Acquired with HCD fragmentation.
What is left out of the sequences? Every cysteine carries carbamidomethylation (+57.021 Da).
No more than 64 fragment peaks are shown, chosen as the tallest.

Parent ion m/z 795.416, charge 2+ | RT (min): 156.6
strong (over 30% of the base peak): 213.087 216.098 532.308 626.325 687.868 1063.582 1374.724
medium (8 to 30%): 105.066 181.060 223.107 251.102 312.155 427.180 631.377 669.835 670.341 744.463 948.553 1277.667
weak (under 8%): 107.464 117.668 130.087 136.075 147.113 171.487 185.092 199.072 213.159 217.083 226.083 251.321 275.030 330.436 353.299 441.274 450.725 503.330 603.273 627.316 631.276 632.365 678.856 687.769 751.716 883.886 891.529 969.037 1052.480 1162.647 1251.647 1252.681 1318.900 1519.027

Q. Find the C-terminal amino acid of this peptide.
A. K, lysine.

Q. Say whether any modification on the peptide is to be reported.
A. No, there is none to report.

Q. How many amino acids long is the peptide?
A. It contains 16 residues.

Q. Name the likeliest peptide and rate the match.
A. SQPDVDGFLVGGASLK
Match probability: 99%

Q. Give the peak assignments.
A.
147.113: y1
532.308: y6
631.377: y7
744.463: y8
891.529: y9
948.553: y10
1063.582: y11
1162.647: y12
1277.667: y13
1374.724: y14
687.868: y14(2+)
216.098: b2
130.087: y1-17
678.856: y14-18(2+)
199.072: b2-17
185.092: int(PD-28)
213.087: int(PD)
213.159: int(LV)
312.155: int(PDV)
427.180: int(PDVD)
631.276: int(PDVDGF)

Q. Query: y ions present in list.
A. y1, y6, y7, y8, y9, y10, y11, y12, y13 and y14.

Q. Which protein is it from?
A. Triosephosphate isomerase (TPI1, P60174), residues 223 to 238.

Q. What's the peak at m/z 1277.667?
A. Identity of m/z 1277.667: y13 - the last 13 residues (DVDGFLVGGASLK), charge 1+.

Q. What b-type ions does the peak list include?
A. b2.